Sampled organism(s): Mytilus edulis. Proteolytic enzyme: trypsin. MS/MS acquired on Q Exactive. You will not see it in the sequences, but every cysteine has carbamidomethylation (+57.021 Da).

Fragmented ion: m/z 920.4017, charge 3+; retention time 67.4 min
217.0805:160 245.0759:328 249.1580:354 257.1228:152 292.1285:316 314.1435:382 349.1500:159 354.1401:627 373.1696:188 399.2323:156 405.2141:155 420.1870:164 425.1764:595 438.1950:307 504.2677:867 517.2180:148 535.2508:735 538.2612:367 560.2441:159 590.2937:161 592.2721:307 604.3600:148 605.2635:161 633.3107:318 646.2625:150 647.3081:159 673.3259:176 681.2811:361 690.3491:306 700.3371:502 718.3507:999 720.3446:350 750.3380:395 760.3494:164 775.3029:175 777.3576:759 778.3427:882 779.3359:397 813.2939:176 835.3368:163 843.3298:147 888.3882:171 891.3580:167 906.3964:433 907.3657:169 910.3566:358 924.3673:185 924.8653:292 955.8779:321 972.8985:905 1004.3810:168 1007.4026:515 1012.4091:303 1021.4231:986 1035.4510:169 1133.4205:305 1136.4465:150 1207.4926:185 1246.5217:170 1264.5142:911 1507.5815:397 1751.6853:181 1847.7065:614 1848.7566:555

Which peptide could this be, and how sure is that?
IYQGAGGAPPPGGEGGEGGDEEGSEKDEL
Reliability: very strong, 99%
Not ruled out: none in contention

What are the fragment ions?
217.0805 internal-SE; 245.0759 internal-DE; 249.1580 a2; 257.1228 internal-QGA; 292.1285 internal-YQ; 314.1435 internal-QGAG; 349.1500 internal-YQG; 373.1696 internal-EKD; 405.2141 b3; 420.1870 internal-YQGA; 438.1950 internal-PPGGE; 504.2677 y4; 535.2508 internal-PPPGGE; 590.2937 b6; 633.3107 y5; 647.3081 b7; 700.3371 b8-H2O; 718.3507 b8; 720.3446 y6; 760.3494 y7-NH3; 777.3576 y7; 888.3882 y8-H2O; 906.3964 y8; 924.3673 y19++; 924.8653 y19++ M+1; 972.8985 y20++; 1012.4091 y21-H2O++; 1021.4231 y21++; 1035.4510 y9; 1207.4926 y11; 1246.5217 y12-H2O; 1264.5142 y12; 1507.5815 y15; 1847.7065 y19